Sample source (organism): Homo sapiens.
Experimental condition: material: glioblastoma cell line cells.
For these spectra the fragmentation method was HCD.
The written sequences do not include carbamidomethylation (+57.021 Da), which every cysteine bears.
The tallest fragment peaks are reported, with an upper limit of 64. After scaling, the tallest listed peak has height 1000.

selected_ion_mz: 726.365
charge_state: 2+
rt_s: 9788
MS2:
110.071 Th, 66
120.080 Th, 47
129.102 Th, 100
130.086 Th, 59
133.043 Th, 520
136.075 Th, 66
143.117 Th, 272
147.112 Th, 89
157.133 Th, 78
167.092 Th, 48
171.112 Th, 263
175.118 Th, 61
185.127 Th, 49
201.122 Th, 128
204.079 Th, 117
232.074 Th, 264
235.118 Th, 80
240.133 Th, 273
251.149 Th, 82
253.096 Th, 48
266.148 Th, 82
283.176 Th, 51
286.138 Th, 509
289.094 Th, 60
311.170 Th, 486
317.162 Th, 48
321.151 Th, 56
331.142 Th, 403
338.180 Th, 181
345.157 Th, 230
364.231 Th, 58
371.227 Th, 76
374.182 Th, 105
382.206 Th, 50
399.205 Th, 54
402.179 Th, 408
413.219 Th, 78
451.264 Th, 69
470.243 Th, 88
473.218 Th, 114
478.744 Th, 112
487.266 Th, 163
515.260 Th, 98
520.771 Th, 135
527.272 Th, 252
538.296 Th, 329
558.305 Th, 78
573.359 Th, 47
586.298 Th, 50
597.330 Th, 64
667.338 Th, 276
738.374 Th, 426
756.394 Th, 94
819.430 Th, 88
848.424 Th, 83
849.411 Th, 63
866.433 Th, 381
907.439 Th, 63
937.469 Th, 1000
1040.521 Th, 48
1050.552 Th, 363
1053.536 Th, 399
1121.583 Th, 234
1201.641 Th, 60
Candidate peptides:
1. GLCAIAQAESLRY 0.99
Modifications: only the fixed ones | From protein: Small ribosomal subunit protein uS3 (RPS3, P23396) | Position in protein: 95-107 | Protein's organism: Homo sapiens | Neutral mass: 1450.715 Da | Order taken from the database: G1-L2, R12-Y13
Peak identities:
mz,ion
133.043,immonium C(cam)
136.075,immonium Y
143.117,a2
157.133,internal AI-CO
171.112,b2
185.127,internal AI
201.122,internal SL
204.079,internal CA-CO
232.074,internal CA
321.151,y2-NH3
331.142,b3
338.180,y2
345.157,internal LCA
374.182,a4
402.179,b4
451.264,y3
487.266,a5
515.260,b5
538.296,y4
558.305,a6
586.298,b6
667.338,y5
738.374,y6
848.424,y7-H2O
849.411,y7-NH3
866.433,y7
937.469,y8
1050.552,y9
1121.583,y10